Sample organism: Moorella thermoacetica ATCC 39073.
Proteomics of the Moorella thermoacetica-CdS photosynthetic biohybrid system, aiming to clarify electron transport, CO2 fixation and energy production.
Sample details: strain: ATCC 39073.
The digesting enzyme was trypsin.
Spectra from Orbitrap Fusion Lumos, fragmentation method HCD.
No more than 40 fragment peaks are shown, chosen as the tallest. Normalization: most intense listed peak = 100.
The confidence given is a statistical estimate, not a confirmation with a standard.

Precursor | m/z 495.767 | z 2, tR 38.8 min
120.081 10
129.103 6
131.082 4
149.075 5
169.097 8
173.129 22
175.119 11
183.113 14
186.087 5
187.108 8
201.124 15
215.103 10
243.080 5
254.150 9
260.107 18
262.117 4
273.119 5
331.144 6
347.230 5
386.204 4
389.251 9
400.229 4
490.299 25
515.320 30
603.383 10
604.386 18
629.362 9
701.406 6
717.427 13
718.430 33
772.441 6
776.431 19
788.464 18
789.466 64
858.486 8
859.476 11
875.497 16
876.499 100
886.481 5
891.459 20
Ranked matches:
1) VN(deam)FNPATVK (high, 99%)
Modifications: deamidation on N2
Monoisotopic mass: 989.5182 Da
Cleavages seen: 5 of 8
Precursor neutral mass: 989.519 Da
Stretches of unproven order: P5-A6, T7-K9
Annotation:
- Imm-F, 120.08
- y1-H2O, 129.10
- a2, 187.11
- y4-NH3^2, 201.12
- b2, 215.10
- y3, 347.23
- y5, 515.32
- y6, 629.36
- y7, 776.43
- y8, 891.46